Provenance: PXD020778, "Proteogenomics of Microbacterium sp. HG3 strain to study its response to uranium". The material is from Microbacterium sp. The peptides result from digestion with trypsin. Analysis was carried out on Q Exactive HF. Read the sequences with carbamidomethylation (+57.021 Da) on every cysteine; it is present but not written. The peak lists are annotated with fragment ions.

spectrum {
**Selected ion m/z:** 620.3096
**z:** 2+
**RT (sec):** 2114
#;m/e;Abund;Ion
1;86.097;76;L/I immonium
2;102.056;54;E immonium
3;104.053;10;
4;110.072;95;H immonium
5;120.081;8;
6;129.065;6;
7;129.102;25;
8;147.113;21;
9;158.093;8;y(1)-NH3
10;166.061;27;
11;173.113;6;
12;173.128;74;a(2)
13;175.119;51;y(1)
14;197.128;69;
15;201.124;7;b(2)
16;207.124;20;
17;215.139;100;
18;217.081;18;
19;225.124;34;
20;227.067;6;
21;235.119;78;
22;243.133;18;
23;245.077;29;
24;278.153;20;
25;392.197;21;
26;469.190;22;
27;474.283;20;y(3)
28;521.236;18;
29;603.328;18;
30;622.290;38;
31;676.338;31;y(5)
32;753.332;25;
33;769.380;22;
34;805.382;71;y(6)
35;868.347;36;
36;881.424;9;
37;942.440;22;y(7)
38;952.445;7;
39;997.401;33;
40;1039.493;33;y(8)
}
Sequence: SLPHESDWIR (99%)
Mods: none
Molecular formula: C55H82N16O17
Precursor error: +0.2 ppm
Share of listed intensity explained: 42%
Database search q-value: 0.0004